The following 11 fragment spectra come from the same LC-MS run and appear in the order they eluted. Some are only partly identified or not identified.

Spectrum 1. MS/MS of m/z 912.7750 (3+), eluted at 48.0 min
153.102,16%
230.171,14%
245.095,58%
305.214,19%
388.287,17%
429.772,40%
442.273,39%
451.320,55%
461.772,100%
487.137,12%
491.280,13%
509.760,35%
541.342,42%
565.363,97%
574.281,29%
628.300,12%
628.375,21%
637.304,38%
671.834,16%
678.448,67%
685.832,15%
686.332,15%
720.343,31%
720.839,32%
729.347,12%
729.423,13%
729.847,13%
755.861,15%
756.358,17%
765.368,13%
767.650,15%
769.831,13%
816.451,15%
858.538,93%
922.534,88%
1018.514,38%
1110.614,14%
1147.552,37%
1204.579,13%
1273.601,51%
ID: [TMTpro]-HVSTSSDEGS[Phospho]PSASTPM[Oxidation]INK[TMTpro] 99%
Bond coverage: 13 of 19 | Precursor neutral mass: 2735.303 Da
Assigned peaks: 451.320 [y1], 565.363 [y2], 678.448 [y3], 922.534 [y5], 461.772 [y5^2], 1110.614 [y7], 442.273 [b1], 541.342 [b2], 628.375 [b3], 729.423 [b4], 816.451 [b5], 1018.514 [b7], 509.760 [b7^2], 1147.552 [b8], 574.281 [b8^2], 1204.579 [b9], 858.538 [y5-CH4SO], 429.772 [y5-CH4SO^2], 1273.601 [b10-H3PO4], 637.304 [b10-H3PO4^2], 685.832 [b11-H3PO4^2], 729.347 [b12-H3PO4^2], 245.095 [internal PM[Oxidation]], 305.214 [whole tag], 686.332 [b11-H3PO4^2 M+1], 729.847 [b12-H3PO4^2 M+1]

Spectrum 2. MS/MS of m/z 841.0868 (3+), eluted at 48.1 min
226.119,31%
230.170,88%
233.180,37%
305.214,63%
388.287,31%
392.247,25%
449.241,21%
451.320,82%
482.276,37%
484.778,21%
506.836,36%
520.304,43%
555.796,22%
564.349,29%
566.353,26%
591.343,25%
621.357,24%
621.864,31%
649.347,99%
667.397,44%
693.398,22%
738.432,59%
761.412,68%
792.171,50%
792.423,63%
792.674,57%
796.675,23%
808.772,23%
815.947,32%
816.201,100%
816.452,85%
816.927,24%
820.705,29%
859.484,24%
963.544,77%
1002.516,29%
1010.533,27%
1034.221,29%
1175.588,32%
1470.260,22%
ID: [TMTpro]-TNATS[Phospho]PGVNSSASPQATDK[TMTpro] 65%; or [TMTpro]-TNAT[Phospho]SPGVNSSASPQATDK[TMTpro] 20%
Precursor neutral mass: 2520.239 Da
Assigned peaks, assuming the first: 451.320 [y1], 566.353 [y2], 667.397 [y3], 738.432 [y4], 963.544 [y6], 482.276 [y6^2], 520.304 [b2], 591.343 [b3], 761.412 [b5-H3PO4], 305.214 [whole tag]

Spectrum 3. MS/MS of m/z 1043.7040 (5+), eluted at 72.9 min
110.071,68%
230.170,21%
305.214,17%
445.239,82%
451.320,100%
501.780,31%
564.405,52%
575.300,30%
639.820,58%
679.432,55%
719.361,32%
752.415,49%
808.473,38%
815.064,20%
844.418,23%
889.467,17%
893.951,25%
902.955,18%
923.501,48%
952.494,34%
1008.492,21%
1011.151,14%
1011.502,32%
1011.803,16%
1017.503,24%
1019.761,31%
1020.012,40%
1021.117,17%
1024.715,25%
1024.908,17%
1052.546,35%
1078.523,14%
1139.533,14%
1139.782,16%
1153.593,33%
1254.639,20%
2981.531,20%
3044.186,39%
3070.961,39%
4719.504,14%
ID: [TMTpro]-SSSSVHLM[Oxidation]EPQTTVVHNATDGIK[TMTpro]GS[Phospho]TESC[Carbamidomethyl]NTTTEDEDLK[TMTpro] 15%; or [TMTpro]-SSSSVHLM[Oxidation]EPQTTVVHNATDGIK[TMTpro]GSTES[Phospho]C[Carbamidomethyl]NTTTEDEDLK[TMTpro] 15%; or [TMTpro]-SSSSVHLM[Oxidation]EPQT[Phospho]TVVHNATDGIK[TMTpro]GSTESC[Carbamidomethyl]NTTTEDEDLK[TMTpro] 15%; or [TMTpro]-SSSSVHLM[Oxidation]EPQTT[Phospho]VVHNATDGIK[TMTpro]GSTESC[Carbamidomethyl]NTTTEDEDLK[TMTpro] 15%
Precursor neutral mass: 5213.484 Da
Assigned peaks, assuming the first: 451.320 [y1], 564.405 [y2], 679.432 [y3], 808.473 [y4], 923.501 [y5], 1052.546 [y6], 1153.593 [y7], 1254.639 [y8], 752.415 [b5], 889.467 [b6], 445.239 [b6^2], 501.780 [b7^2], 575.300 [b8^2], 639.820 [b9^2], 902.955 [b14^2], 952.494 [b15^2], 844.418 [b13-H2O^2], 893.951 [b14-H2O^2], 110.071 [imm. H], 305.214 [whole tag]

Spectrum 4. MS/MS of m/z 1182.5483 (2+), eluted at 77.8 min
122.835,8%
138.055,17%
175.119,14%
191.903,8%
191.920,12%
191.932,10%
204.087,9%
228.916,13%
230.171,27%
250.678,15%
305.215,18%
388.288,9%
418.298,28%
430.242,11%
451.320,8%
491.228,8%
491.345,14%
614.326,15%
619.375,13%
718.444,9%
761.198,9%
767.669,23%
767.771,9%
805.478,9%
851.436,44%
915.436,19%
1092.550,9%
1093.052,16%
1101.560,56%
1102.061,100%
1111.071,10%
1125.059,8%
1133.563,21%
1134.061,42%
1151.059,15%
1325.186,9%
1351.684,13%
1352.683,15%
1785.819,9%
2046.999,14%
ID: [TMTpro]-INSVSS[Phospho]QFSDGPM[Oxidation]PSPSAR 65%; or [TMTpro]-INSVSSQFS[Phospho]DGPM[Oxidation]PSPSAR 20%
Precursor neutral mass: 2363.082 Da
Assigned peaks, assuming the first: 175.119 [y1], 430.242 [y4], 614.326 [y6], 915.436 [y9], 418.298 [b1], 619.375 [b3], 718.444 [b4], 805.478 [b5], 851.436 [y9-CH4SO], 1351.684 [b10-H3PO4], 1133.563 [p-H3PO4^2], 305.215 [whole tag], 1134.061 [p-H3PO4^2 M+1], 1352.683 [b10-H3PO4 M+1]

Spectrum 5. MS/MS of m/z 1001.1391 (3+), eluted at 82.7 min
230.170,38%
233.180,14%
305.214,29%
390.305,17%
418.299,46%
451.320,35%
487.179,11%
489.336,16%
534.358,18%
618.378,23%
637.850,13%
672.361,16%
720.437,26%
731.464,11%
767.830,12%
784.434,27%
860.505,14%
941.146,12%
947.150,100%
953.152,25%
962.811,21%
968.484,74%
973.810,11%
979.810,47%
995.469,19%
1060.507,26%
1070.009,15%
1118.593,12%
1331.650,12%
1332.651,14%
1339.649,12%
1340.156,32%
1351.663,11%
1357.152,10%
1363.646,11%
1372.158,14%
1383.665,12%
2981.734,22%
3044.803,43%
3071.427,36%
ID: [TMTpro]-IAELEEERS[Phospho]QGSTSNSDWM[Oxidation]K[TMTpro] 65%; or [TMTpro]-IAELEEERSQGSTSNS[Phospho]DWM[Oxidation]K[TMTpro] 15%; or [TMTpro]-IAELEEERSQGSTS[Phospho]NSDWM[Oxidation]K[TMTpro] 5%; or [TMTpro]-IAELEEERSQGS[Phospho]TSNSDWM[Oxidation]K[TMTpro] 5%
Precursor neutral mass: 3000.395 Da
Assigned peaks, assuming the first: 451.320 [y1], 784.434 [y3], 418.299 [b1], 489.336 [b2], 618.378 [b3], 731.464 [b4], 860.505 [b5], 1118.593 [b7], 637.850 [b8^2], 534.358 [y2-CH4SO], 720.437 [y3-CH4SO], 672.361 [b9-H3PO4^2], 1060.507 [b17-H3PO4^2], 390.305 [a1], 968.484 [p-H3PO4^3], 979.810 [p-CH4SO^3], 995.469 [p-NH3^3], 305.214 [whole tag]

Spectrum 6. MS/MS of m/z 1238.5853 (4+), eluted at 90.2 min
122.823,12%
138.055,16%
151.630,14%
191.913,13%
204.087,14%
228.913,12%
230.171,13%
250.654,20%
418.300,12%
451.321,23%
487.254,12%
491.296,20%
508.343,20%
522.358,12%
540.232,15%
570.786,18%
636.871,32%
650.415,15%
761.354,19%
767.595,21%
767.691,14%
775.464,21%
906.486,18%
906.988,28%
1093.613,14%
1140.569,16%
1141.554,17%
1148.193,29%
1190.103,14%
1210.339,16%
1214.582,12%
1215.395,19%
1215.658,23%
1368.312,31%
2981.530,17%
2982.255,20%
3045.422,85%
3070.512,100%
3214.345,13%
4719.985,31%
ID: [TMTpro]-LSAGAAPS[Phospho]EES[Phospho]PERPVEPTEEQQQQPPTEDPQFLHQAK[TMTpro] 35%; or [TMTpro]-LSAGAAPSEES[Phospho]PERPVEPT[Phospho]EEQQQQPPTEDPQFLHQAK[TMTpro] 15%; or [TMTpro]-LSAGAAPS[Phospho]EESPERPVEPT[Phospho]EEQQQQPPTEDPQFLHQAK[TMTpro] 5%
Precursor neutral mass: 4950.312 Da
Assigned peaks, assuming the first: 451.321 [y1], 522.358 [y2], 650.415 [y3], 636.871 [y8^2], 906.486 [y13^2], 418.300 [b1], 775.464 [b6], 906.988 [y13^2 M+1]

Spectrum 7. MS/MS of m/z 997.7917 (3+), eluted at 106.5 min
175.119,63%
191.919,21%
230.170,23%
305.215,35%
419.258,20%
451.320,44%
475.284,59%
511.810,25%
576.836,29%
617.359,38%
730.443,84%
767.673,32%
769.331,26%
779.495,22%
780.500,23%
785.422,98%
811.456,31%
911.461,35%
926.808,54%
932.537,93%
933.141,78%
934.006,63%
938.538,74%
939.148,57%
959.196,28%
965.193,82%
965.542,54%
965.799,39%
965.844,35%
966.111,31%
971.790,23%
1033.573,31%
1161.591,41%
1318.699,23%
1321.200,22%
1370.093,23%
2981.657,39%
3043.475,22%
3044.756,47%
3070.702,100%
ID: [TMTpro]-TS[Phospho]PC[Carbamidomethyl]QS[Phospho]PTVPEYSAPSLPIRPSR 55%
Precursor neutral mass: 2990.353 Da
Assigned peaks: 175.119 [y1], 511.810 [y9^2], 785.422 [y14^2], 934.006 [y17^2], 475.284 [b2-H3PO4], 305.215 [whole tag]

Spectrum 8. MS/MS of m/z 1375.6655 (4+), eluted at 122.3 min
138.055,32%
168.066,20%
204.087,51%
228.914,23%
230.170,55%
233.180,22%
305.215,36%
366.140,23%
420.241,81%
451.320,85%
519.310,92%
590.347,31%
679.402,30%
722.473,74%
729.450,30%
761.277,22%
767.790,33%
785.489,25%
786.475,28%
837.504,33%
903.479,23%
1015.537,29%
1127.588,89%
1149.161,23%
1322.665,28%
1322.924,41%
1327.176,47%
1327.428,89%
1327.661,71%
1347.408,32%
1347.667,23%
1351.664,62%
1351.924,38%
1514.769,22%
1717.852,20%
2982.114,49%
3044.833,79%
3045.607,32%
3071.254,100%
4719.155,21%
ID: unknown
Precursor neutral mass: 5498.633 Da

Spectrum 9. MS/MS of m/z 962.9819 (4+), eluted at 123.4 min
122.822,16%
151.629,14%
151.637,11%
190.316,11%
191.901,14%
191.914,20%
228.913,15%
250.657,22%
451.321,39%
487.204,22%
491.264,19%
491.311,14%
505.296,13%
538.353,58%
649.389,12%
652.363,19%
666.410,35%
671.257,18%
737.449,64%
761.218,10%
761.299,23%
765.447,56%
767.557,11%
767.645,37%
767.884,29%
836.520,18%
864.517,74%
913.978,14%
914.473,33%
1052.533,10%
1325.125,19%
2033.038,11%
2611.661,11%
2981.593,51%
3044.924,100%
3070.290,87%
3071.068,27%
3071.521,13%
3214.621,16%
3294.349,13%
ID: [TMTpro]-EAFLVLS[Phospho]DEEDLSC[Carbamidomethyl]GK[TMTpro]DESEAVAQSK[TMTpro] 85%
Bond coverage: 9 of 25 | Precursor neutral mass: 3847.898 Da
Assigned peaks: 451.321 [y1], 538.353 [y2], 666.410 [y3], 737.449 [y4], 836.520 [y5], 505.296 [b2], 652.363 [b3], 765.447 [b4], 864.517 [b5], 649.389 [y3-NH3], 487.204 [internal EEDL]

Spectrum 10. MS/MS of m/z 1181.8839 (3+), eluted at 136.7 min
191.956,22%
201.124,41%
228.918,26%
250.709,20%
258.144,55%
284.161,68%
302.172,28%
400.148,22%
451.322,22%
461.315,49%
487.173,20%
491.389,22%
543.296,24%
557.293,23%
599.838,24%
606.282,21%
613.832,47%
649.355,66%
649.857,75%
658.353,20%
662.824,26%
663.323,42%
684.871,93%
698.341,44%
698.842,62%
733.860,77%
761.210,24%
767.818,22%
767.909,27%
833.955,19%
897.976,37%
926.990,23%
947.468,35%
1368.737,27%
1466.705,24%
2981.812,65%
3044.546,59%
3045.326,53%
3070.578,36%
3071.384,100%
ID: [TMTpro]-RPS[Phospho]HEGYLAAPSLEGPGPDGDGQMQLVTS[Phospho]L 90%
Bond coverage: 6 of 29 | Precursor neutral mass: 3542.630 Da
Assigned peaks: 400.148 [y3], 461.315 [b1], 606.282 [b7^2], 662.824 [b8^2], 698.341 [b9^2], 1466.705 [b10], 733.860 [b10^2], 201.124 [y2-H3PO4], 302.172 [y3-H3PO4], 557.293 [b7-H3PO4^2], 613.832 [b8-H3PO4^2], 649.355 [b9-H3PO4^2], 1368.737 [b10-H3PO4], 684.871 [b10-H3PO4^2], 897.976 [b14-H3PO4^2], 649.857 [b9-H3PO4^2 M+1], 698.842 [b9^2 M+1]

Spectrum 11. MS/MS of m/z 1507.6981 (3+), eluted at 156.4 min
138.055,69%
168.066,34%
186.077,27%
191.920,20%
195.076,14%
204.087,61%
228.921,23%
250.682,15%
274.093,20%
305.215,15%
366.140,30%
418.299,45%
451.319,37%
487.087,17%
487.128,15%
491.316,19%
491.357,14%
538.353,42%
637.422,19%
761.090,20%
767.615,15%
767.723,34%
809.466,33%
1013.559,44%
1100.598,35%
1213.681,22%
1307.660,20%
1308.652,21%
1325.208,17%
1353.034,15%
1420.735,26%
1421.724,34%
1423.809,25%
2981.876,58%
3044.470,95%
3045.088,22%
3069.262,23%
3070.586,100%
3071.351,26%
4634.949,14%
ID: [TMTpro]-LPQSGSQSSMIPS[Phospho]PPEDDEEEDNDEPLLSGFGDVSK[TMTpro] 90%
Bond coverage: 11 of 35 | Precursor neutral mass: 4520.072 Da
Assigned peaks: 451.319 [y1], 538.353 [y2], 637.422 [y3], 809.466 [y5], 1013.559 [y7], 1100.598 [y8], 1213.681 [y9], 1423.809 [y11], 418.299 [b1], 1307.660 [b10], 1420.735 [b11], 305.215 [whole tag], 1308.652 [b10 M+1]

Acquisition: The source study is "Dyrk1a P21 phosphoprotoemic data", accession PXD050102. The sample was obtained from Mus musculus. Whole brains snap-frozen, trypsin-digested, fractionated by solid-phase extraction; phosphopeptides enriched by site-specific antibody immunoaffinity (protein A beads); LC-MS/MS on Orbitrap Fusion. Experimental condition: material: whole brain; time: postnatal day 21; extract: phosphopeptide immunoaffinity enrichment. Proteolytic enzyme: trypsin. These are HCD spectra acquired on Orbitrap Fusion.